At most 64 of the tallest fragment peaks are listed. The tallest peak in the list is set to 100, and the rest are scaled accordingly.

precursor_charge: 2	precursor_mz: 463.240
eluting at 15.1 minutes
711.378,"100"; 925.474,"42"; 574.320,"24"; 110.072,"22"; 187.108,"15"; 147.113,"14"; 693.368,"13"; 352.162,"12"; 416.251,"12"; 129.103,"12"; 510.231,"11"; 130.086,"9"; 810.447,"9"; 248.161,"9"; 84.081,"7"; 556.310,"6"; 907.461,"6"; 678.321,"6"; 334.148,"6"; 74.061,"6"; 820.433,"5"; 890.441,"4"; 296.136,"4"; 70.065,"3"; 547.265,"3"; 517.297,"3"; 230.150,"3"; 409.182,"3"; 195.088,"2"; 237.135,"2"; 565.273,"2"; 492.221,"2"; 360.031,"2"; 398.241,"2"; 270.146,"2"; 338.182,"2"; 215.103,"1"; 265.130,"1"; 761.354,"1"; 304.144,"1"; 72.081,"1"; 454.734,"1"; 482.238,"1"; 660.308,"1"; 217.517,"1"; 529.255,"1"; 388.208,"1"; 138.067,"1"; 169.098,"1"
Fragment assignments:
m/z 70.07: immonium P
m/z 72.08: immonium V
m/z 74.06: immonium T
m/z 84.08: immonium K-NH3
m/z 110.07: immonium H
m/z 129.10: y1-H2O
m/z 130.09: y1-NH3
m/z 147.11: y1
m/z 169.10: int. PA
m/z 187.11: a2
m/z 195.09: int. HG
m/z 215.10: b2
m/z 230.15: y2-H2O
m/z 237.14: int. VH
m/z 248.16: y2
m/z 270.15: int. TPA
m/z 296.14: int. HGT
m/z 304.14: b6++
m/z 334.15: b3-H2O
m/z 352.16: b3
m/z 398.24: y4-H2O
m/z 409.18: b4
m/z 416.25: y4
m/z 482.24: a5
m/z 492.22: b5-H2O
m/z 510.23: b5
m/z 517.30: y5
m/z 556.31: y6-H2O
m/z 574.32: y6
m/z 660.31: b7-H2O
m/z 678.32: b7
m/z 693.37: y7-H2O
m/z 711.38: y7
m/z 761.35: b8-H2O
m/z 810.45: y8
m/z 925.47: parent
Candidate: DVHGTPATK
Chance of being right: 0.99
Chemical formula: C39H64N12O14; Share of listed intensity explained: 92%; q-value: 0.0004; Protein match: E3 ubiquitin-protein ligase HERC2 (HERC2, O95714); Protein positions: 268-276; Protein's organism: Homo sapiens; Stretches of unproven order: none

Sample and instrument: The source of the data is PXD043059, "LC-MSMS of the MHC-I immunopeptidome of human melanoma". The sample is from Homo sapiens. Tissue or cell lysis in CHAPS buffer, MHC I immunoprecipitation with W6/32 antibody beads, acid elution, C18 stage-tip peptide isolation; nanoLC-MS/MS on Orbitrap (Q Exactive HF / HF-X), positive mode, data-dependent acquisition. Experimental condition: extract: MHC class I immunoprecipitated peptides. The samples were not digested with a protease.